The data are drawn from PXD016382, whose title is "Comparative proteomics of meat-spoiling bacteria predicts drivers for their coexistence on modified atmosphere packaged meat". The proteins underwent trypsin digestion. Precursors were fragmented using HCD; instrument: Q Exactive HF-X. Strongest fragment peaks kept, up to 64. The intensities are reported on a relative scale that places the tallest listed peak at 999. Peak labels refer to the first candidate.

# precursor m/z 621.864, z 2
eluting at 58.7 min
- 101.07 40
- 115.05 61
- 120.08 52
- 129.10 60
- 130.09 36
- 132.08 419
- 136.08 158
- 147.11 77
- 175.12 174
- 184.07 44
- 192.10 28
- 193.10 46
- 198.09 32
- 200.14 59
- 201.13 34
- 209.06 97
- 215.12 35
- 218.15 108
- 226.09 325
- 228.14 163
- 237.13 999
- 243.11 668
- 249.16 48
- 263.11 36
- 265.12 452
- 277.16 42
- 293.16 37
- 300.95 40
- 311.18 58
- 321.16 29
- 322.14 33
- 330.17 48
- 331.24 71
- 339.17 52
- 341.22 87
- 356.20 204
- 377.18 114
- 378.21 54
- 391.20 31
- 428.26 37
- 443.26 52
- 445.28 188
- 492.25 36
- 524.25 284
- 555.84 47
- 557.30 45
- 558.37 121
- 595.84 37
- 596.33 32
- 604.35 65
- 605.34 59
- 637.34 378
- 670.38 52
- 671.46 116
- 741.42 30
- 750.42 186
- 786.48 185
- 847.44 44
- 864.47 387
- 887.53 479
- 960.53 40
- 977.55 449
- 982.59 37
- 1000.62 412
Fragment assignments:
| m/z | ion |
|---|---|
| 147.11 | y1 |
| 218.15 | y2 |
| 331.24 | y3 |
| 445.28 | y4 |
| 558.37 | y5 |
| 671.46 | y6 |
| 786.48 | y7 |
| 887.53 | y8 |
| 1000.62 | y9 |
| 243.11 | b2 |
| 356.20 | b3 |
| 129.10 | y1-H2O |
| 130.09 | y1-NH3 |
| 200.14 | y2-H2O |
| 201.13 | y2-NH3 |
| 428.26 | y4-NH3 |
| 555.84 | y10-H2O++ |
| 226.09 | b2-NH3 |
| 339.17 | b3-NH3 |
| 215.12 | a2 |
| 330.17 | LTD internal |
| 341.22 | LIN internal |
| 443.26 | LTDL internal |
| 101.07 | imm(Q) |
Candidates, best first:
* NQLTDLINLAK (0.99)
Monoisotopic mass: 1241.6980 Da; Intensity explained: 40%; Cleavages seen: 9 of 10; Precursor neutral mass: 1241.713 Da
Likely also present: TYLNLLFSDR, charge 2, m/z 621.34; its peaks: y1 175.12, b2 265.12, y3 377.18, b3 378.21, b4 492.25, y4 524.25, b5 605.34, y5 637.34, y6 750.42, y7 864.47, y8 977.55